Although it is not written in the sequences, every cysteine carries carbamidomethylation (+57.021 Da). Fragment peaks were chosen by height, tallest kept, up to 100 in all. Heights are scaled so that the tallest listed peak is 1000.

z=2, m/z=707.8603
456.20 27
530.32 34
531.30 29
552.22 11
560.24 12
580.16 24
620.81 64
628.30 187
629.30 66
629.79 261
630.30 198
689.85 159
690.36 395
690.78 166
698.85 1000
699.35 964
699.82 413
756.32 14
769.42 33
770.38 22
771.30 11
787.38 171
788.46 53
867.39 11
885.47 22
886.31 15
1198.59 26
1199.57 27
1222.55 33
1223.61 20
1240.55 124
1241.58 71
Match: AVREGDQEQARR (confidence 0.90)
Mods: none | Formula: C55H95N23O21 | Calculated monoisotopic mass: 1413.7073 Da | Mass error: -0.9 ppm | Share of listed intensity explained: 40% | Backbone bonds with an ion: 5 of 11 | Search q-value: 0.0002 | Taxon: Acidithiobacillus caldus | Neutral mass: 1413.706 Da
Marked peaks: y(4) 530.32 | y(6) +QE 787.38 | b(4) 456.20 | b(6) +GD 628.30 | b(7) +Q 756.32 | b(11) 1240.55 | b(11)^2+ 620.81 | y(6)-18 769.42 | b(8)-18 867.39 | b(11)-18 1222.55 | parent-18^2+ 698.85 | b(6) M+1 629.30 | y(6) M+1 788.46 | b(11) M+1 1241.58

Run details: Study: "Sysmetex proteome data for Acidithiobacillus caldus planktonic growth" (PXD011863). The sample originates from Acidithiobacillus caldus. The enzyme used for digestion was trypsin. Recorded on LTQ Orbitrap Elite. Fragments were measured at unit resolution, so match them within 0.5 m/z.